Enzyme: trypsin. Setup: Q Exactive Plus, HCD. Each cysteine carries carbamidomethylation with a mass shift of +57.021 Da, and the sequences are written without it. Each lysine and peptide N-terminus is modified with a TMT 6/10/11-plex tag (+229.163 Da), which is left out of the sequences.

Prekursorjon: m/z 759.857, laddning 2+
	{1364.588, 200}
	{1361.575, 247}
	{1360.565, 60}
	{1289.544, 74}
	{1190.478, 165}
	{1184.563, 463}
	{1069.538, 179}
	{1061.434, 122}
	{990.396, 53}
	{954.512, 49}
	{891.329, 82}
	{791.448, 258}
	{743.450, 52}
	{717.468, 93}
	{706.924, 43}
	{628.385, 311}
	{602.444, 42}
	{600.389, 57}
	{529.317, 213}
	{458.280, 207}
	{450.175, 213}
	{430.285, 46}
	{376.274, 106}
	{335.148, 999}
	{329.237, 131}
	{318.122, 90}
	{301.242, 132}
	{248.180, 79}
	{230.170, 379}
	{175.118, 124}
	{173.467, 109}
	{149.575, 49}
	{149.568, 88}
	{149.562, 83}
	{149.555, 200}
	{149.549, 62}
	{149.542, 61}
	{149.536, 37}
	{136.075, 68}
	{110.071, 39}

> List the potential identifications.
VEAVYYDDCR
Confidence in the match: firm, 99%

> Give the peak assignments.
mz,ion
136.075,imm. Y
175.118,y1
230.170,cleaved tag
301.242,a1
318.122,y2-NH3
329.237,b1
335.148,y2
430.285,a2
450.175,y3
458.280,b2
529.317,b3
600.389,a4
628.385,b4
791.448,b5
891.329,y6
954.512,b6
990.396,y7
1061.434,y8
1069.538,b7
1184.563,b8
1190.478,y9

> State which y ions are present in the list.
y1, y2, y3, y6, y7, y8 and y9.